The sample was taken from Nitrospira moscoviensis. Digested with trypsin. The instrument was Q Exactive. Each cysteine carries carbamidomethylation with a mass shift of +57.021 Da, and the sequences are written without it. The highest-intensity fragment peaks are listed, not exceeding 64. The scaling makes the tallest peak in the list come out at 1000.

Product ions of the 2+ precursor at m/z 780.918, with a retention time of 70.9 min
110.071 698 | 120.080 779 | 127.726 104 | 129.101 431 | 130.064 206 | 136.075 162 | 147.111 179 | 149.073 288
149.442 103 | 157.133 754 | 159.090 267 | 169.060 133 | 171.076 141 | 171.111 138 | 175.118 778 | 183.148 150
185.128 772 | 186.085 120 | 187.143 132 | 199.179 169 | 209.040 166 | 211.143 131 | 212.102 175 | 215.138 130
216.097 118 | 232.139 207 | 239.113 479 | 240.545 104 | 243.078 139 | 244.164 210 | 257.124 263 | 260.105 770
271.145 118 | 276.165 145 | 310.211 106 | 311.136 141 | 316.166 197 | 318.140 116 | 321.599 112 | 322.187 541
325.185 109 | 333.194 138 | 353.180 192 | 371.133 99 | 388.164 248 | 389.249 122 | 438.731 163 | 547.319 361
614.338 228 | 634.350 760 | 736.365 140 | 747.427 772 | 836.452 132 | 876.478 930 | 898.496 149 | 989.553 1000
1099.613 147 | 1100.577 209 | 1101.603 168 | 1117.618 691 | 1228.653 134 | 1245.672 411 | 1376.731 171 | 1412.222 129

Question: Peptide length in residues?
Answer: Length: 14 residues.

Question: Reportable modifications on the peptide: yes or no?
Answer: No, none to report.

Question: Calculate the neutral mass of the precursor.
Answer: From (m/z − 1.00728) × 2 we get 1559.821 Da.

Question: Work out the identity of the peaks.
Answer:
| m/z | ion |
|---|---|
| 175.118 | y1 +R |
| 276.165 | y2 +T |
| 389.249 | y3 +L |
| 547.319 | y5 +GT |
| 634.350 | y6 +S |
| 747.427 | y7 +L |
| 876.478 | y8 +E |
| 989.553 | y9 +L |
| 1117.618 | y10 +Q |
| 1245.672 | y11 +Q |
| 1376.731 | y12 +M |
| 185.128 | b2 +AI |
| 316.166 | b3 +M |
| 1099.613 | y10-H2O |
| 1100.577 | y10-NH3 |
| 1228.653 | y11-NH3 |
| 614.338 | y11-H2O^2 |
| 157.133 | a2 |
| 187.143 | internal TL-CO |
| 215.138 | internal TL |
| 257.124 | internal QQ |
| 260.105 | internal MQ |
| 388.164 | internal MQQ |

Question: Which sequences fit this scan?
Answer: AIMQQLELSGTLTR (prob. 99%)

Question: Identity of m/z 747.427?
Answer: m/z 747.427 = y7; the last 7 residues (LSGTLTR), charge 1+.